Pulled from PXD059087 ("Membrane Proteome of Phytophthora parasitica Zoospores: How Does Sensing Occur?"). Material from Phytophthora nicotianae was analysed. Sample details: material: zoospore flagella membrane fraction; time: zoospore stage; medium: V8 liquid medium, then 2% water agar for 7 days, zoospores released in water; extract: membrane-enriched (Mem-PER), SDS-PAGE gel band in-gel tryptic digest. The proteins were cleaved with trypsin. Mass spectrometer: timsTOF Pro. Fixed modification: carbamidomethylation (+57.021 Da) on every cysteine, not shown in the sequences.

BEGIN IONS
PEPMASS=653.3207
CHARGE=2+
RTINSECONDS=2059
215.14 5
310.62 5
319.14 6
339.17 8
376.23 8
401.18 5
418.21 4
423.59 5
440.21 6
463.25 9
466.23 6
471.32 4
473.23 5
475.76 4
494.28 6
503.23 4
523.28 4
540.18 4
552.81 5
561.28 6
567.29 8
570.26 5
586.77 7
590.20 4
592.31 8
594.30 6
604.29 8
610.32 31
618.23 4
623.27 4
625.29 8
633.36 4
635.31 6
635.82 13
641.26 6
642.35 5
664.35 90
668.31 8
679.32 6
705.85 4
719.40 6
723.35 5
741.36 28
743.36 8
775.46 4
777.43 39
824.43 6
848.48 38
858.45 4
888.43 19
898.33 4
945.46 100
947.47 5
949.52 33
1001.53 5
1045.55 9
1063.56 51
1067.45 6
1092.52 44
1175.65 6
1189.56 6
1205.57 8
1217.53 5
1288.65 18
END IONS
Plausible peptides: {"VNFGFMFSATGK": "near certain"}
Mods: none | Molecular formula: C61H88N14O16S | Calculated mass: 1304.6223 Da | Explained intensity: 33% | Bond coverage: 6 of 11 | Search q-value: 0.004 | Observed mass: 1304.627 Da | Stretches of unproven order: V1-N2, S8-K12
Assignments: 319.14 is internal NFG; 401.18 is b4-NH3+; 418.21 is b4+; 463.25 is y5+; 473.23 is y9++; 592.31 is y6-H2O+; 610.32 is y6+; 723.35 is y7-H2O+; 741.36 is y7+; 888.43 is y8+; 945.46 is y9+; 1092.52 is y10+
Likely also present: EINTALPWFSK/2 at m/z 653.35, with 642.35 is b6+; 664.35 is y5+; 777.43 is y6+; 848.48 is y7+; 949.52 is y8+; 1063.56 is y9+